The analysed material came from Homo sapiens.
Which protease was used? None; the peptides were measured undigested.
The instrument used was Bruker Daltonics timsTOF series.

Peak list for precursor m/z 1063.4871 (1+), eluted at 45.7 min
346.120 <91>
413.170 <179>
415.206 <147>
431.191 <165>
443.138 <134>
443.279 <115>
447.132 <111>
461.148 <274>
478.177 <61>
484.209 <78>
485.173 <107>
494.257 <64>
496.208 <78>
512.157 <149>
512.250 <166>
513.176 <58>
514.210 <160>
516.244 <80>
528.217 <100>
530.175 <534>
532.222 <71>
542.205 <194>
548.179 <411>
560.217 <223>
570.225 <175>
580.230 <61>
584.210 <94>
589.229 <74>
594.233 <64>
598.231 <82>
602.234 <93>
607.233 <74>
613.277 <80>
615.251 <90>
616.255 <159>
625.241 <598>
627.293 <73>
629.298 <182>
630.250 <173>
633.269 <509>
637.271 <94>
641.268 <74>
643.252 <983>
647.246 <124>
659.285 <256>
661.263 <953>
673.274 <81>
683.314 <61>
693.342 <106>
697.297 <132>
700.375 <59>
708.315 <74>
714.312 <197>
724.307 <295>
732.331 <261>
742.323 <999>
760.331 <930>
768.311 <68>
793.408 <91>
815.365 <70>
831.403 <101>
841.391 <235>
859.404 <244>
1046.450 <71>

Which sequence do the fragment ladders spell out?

The precursor's neutral mass is 1062.480 Da, given m/z 1063.4871 and charge 1+.

The b series goes from the N-terminus, and its starting value is a proton (1.007):
b 346.120: +345.113 = unidentified residues
b 461.148: +115.028 = D
b 548.179: +87.031 = S
b 661.263: +113.084 = L/I
b 760.331: +99.068 = V
b 859.404: +99.073 = V
Step from the last b ion to MH+ less water: 186.07 = W

So far the sequence reads (345.113 Da)DSLVVW, with masses in place of the unread parts. L = Leu or Ile.

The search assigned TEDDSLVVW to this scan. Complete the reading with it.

- TED: calculated 345.117, observed 345.113
Peptide mass: 1062.487 Da (calculated).

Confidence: almost certain, 99%
Assigned peaks: 346.12 -> b3, 443.14 -> b4-H2O, 447.13 -> int EDDS, 461.15 -> b4, 548.18 -> b5, 633.27 -> a6, 643.25 -> b6-H2O, 661.26 -> b6, 732.33 -> a7, 742.32 -> b7-H2O, 760.33 -> b7, 831.40 -> a8, 841.39 -> b8-H2O, 859.40 -> b8